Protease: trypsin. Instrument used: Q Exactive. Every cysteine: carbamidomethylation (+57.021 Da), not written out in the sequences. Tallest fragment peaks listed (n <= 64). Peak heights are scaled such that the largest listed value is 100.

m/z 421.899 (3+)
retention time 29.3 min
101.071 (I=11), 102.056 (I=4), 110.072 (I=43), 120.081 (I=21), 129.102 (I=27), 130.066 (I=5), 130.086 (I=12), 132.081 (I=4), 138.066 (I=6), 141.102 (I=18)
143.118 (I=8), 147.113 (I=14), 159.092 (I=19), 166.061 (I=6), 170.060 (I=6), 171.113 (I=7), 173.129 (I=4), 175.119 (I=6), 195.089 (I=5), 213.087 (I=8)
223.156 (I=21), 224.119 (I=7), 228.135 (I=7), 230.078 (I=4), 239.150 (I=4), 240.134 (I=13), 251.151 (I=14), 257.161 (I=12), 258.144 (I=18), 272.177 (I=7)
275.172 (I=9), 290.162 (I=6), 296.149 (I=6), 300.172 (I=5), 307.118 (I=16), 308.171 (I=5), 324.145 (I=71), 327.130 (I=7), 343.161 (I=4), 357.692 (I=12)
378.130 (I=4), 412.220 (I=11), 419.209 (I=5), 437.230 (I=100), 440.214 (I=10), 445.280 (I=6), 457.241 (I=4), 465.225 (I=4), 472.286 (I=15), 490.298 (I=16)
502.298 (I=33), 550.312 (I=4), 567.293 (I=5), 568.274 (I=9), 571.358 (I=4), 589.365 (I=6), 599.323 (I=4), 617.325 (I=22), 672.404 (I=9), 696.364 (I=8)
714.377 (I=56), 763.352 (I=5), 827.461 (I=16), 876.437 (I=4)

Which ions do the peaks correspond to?
101.071	imm. Q
110.072	imm. H
129.102	y1-H2O
130.086	y1-NH3
143.118	int. GL-CO
147.113	y1
159.092	imm. W
171.113	int. GL
213.087	int. PD
223.156	int. HI-CO
228.135	int. GGL
230.078	int. DGG
251.151	int. HI
257.161	y2-H2O
258.144	y2-NH3
272.177	a2
275.172	y2
296.149	int. WH-CO
300.172	b2
324.145	int. WH
327.130	int. PDGG
343.161	int. DGGL
357.692	y7 2+
437.230	b3
440.214	int. PDGGL
445.280	y4
502.298	y5
550.312	b4
567.293	y10-NH3 2+
568.274	int. PDGGLQ
617.325	y6
696.364	y7-H2O
714.377	y7
827.461	y8
876.437	b8

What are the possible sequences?
IWHIPDGGLQK [0.99]